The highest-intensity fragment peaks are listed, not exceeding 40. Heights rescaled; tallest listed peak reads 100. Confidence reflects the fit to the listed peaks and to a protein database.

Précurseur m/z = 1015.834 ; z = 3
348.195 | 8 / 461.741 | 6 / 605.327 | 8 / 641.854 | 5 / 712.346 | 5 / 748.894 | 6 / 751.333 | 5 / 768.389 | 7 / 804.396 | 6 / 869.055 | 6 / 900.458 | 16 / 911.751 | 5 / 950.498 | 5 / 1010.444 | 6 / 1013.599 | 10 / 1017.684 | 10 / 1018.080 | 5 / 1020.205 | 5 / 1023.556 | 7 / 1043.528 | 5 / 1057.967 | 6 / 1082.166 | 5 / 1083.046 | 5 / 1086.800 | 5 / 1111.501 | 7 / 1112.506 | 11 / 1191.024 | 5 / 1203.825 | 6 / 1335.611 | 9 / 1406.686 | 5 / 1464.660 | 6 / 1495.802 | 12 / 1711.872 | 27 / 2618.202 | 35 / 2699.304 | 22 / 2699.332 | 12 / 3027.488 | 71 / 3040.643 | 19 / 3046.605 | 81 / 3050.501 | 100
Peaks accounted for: {"y25": 2618.202, "b14": 1495.802, "y12": 1335.611, "y6": 605.327, "y7": 768.389, "y21 2+": 1111.501, "b27 2+": 1406.686}
Rank 1: VTVKPNGKPVMENTSGASTYTDYTGVNSK
Match confidence: good, 90%
Modifications: none | Calculated mass: 3044.4761 Da | Neutral mass: 3044.480 Da

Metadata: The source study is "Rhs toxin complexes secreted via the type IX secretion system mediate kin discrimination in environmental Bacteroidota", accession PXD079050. Source organism: Chryseobacterium nematophagum. Experimental condition: material: culture supernatant (secreted proteins); genotype: wild type; time: overnight culture; extract: TCA precipitation. The proteins had been digested by trypsin. Acquisition was done on timsTOF HT.